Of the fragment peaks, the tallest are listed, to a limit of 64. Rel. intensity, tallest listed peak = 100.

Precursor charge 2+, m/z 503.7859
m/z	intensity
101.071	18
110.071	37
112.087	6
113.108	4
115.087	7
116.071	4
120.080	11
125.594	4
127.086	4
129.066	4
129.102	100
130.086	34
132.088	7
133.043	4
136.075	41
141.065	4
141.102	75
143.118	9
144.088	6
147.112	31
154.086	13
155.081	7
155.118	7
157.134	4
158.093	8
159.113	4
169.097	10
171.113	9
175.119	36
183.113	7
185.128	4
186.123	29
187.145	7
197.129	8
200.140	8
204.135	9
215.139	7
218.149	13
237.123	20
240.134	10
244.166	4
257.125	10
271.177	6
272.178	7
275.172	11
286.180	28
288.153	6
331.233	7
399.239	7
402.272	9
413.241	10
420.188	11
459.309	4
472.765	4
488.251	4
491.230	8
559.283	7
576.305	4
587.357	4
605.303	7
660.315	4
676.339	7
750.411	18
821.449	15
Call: (cam)-KAYGQALAK (confidence 0.45); alternatively K(cam)AYGQALAK (confidence 0.40)
Positional isomers that this scan does not fully resolve.
Protein: Transketolase (TKT, P29401); Position in protein: 319-327; Taxon: Homo sapiens; Neutral mass: 1005.557 Da
Assigned peaks, assuming the first: 147.11 -> y_1+, 218.15 -> y_2+, 331.23 -> y_3+, 402.27 -> y_4+, 750.41 -> y_7+, 821.45 -> y_8+, 186.12 -> b_1+, 605.30 -> b_5+, 676.34 -> b_6+, 129.10 -> y_1-H2O+, 130.09 -> y_1-NH3+, 200.14 -> y_2-H2O+, 240.13 -> b_2-NH3+, 257.13 -> internal-GQA, 420.19 -> internal-AYGQ, 101.07 -> imm Q, 136.08 -> imm Y

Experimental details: Species in the dataset: Mycobacterium tuberculosis and Homo sapiens. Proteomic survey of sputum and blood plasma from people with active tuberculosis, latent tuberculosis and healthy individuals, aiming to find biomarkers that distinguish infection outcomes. Recorded for this sample: extract: FASP tryptic digest. Proteolysis was carried out with trypsin. Mass spectrometer Q Exactive, fragmentation HCD.